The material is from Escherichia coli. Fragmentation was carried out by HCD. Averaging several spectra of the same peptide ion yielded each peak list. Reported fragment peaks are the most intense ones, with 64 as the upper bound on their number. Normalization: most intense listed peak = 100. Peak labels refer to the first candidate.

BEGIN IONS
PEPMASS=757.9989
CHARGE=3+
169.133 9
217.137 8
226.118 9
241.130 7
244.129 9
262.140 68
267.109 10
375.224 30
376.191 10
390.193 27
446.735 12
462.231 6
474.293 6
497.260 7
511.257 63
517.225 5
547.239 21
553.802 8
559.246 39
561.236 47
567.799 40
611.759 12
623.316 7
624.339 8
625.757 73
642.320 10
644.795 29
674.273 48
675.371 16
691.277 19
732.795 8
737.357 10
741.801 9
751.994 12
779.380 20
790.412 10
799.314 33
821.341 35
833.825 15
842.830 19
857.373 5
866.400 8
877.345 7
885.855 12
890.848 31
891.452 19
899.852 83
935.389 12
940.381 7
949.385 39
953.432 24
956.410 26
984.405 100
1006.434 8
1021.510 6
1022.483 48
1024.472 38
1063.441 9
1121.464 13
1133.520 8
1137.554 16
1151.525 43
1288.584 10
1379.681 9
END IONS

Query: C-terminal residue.
It is lysine (K).

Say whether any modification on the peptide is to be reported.
Yes, deamidation on N5.

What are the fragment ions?
y2 at 262.140, y3 at 375.224, y4 at 474.293, y6 at 675.371, y9 at 1022.483, y10 at 1151.525, y11 at 1288.584, y11^2+ at 644.795, y14^2+ at 857.373, b5 at 559.246, b6 at 674.273, b7 at 821.341, b8 at 984.405, b9 at 1121.464, b9^2+ at 561.236, b10^2+ at 625.757, b11^2+ at 691.277, b12^2+ at 741.801, b13^2+ at 799.314, b14^2+ at 842.830, b15^2+ at 899.852, b16^2+ at 949.385, b18^2+ at 1063.441, y2-H2O at 244.129, y10-H2O at 1133.520, b2-NH3 at 241.130, b12-H2O^2+ at 732.795, b14-H2O^2+ at 833.825, b15-H2O^2+ at 890.848, b16-H2O^2+ at 940.381, a8 at 956.410, parent-H2O^3+ at 751.994, int. HE at 267.109

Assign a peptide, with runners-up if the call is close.
TREGN(deam)DFYHEMTDSNVIDK (confidence 99%)